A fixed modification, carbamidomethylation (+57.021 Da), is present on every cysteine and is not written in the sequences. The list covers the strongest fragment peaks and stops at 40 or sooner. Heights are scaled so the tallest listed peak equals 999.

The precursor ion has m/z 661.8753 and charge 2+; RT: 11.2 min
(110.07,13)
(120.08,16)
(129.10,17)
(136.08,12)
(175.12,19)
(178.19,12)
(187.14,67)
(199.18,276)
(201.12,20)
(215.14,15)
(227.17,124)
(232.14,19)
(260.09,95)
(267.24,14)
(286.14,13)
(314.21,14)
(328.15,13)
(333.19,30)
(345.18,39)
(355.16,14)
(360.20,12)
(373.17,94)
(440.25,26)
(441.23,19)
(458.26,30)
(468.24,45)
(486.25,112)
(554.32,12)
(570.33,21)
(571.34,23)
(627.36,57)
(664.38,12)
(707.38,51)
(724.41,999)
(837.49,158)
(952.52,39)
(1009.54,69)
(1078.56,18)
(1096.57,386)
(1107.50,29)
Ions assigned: 175.12 y1 +R | 232.14 y2 +G | 360.20 y3 +Q | 570.33 y5 +PL | 627.36 y6 +G | 724.41 y7 +P | 837.49 y8 +I | 952.52 y9 +D | 1009.54 y10 +G | 1096.57 y11 +S | 227.17 b2 +LI | 314.21 b3 +S | 486.25 b5 +GD | 707.38 y7-17 | 1078.56 y11-18 | 468.24 b5-18 | 199.18 a2 | 458.26 a5 | 201.12 int IS | 260.09 int SGD | 286.14 int GDI | 373.17 int ISGD
First choice: LISGDIPGPLQGR
Reliability: moderate, 80%
Other contenders: LLSGDIPGPLQGR (very weak, 20%)
The I/L forms fit the peaks equally well.

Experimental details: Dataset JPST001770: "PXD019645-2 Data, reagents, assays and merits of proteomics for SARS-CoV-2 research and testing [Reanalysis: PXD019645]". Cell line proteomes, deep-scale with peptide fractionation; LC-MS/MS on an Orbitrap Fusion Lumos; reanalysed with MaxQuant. Proteins were subjected to digestion with trypsin. Instrument for these spectra: Orbitrap Fusion Lumos.